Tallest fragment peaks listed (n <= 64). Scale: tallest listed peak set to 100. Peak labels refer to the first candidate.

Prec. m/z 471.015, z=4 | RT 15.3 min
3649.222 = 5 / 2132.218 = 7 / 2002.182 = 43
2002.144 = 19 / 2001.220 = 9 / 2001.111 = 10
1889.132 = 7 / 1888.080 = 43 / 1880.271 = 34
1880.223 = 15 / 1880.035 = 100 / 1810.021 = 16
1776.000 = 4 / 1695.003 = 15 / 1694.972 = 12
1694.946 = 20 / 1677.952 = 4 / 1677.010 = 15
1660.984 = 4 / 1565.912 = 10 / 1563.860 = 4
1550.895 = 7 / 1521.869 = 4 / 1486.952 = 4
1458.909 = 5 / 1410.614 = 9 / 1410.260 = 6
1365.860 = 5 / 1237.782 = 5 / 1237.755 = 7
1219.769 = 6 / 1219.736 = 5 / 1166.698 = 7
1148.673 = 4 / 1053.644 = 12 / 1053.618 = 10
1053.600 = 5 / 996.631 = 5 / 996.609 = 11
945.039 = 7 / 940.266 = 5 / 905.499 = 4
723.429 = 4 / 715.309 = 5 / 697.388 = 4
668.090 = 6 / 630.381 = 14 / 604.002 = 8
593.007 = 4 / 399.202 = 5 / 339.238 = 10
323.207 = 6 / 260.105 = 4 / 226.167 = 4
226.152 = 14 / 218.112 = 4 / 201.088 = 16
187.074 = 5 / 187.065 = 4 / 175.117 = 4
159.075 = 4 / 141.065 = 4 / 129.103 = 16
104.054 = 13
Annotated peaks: 175.117: y1, 996.609: y8, 1053.618: y9, 1166.698: y10, 1237.755: y11, 1365.860: y12, 1565.912: y14, 1694.972: y15, 1810.021: y16, 905.499: y16²⁺, 604.002: y16³⁺, 187.074: b2, 715.309: b7, 1148.673: y10-H2O, 1219.736: y11-H2O, 1677.010: y15-H2O, 1677.952: y15-NH3, 159.075: a2
Ranked matches: {"ADEAEKALGPLLARDRR": "99%"}
Modified residues: none; Chemical formula: C79H137N27O26; Explained intensity: 20%; Bonds covered: 9 of 16; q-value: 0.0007; Species: Homo sapiens; Precursor neutral mass: 1880.031 Da; Residues the ladder does not order: A4-E5, P10-R16

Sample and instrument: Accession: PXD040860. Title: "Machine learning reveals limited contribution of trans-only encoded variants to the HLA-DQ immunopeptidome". Organism: Homo sapiens. Note that the peptides were measured with no protease digestion. Acquisition instrument: TripleTOF 5600.